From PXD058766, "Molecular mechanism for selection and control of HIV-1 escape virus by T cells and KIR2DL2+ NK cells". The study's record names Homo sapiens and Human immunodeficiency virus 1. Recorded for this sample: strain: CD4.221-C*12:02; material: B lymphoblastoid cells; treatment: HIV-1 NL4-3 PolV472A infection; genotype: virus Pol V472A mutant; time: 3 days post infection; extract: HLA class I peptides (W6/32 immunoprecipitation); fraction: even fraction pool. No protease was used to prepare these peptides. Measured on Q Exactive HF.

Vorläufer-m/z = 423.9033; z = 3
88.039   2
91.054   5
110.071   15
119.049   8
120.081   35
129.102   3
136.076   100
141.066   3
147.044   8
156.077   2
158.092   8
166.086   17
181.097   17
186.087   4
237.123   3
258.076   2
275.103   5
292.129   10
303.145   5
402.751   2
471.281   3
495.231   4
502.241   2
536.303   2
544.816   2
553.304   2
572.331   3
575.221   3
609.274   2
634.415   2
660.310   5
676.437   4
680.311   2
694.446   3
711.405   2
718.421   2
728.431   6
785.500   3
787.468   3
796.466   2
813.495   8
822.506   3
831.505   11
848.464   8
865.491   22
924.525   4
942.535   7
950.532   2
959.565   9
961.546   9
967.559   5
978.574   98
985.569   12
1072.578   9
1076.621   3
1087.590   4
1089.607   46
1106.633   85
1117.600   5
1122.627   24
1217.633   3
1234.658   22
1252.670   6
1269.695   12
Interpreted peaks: {"166.086": "y1 +F", "303.145": "y2 +H", "572.331": "y4 +IR", "728.431": "y5 +R", "865.491": "y6 +H", "978.574": "y7 +I", "1106.633": "y8 +Q", "292.129": "b2 +YQ", "967.559": "b7", "711.405": "y5-NH3", "848.464": "y6-NH3", "961.546": "y7-NH3", "1089.607": "y8-NH3", "275.103": "b2-NH3", "950.532": "b7-NH3", "1087.590": "b8-NH3", "1269.695": "precursor", "110.071": "imm(H)", "120.081": "imm(F)", "136.076": "imm(Y)"}
Potential peptides:
1. YQIHRIRHF, 99%
Modified residues: none | Chemical formula: C59H88N20O12 | Error: -0.8 ppm | Backbone bonds with an ion: 7 of 8 | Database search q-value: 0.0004 | Residues whose order the peaks leave open: I6-R7
Probably mixed in: NAASHGAAF (2+, m/z 423.20): b2 186.087, y2 237.123, y5 502.241, b7 609.274, y7 660.310, b8 680.311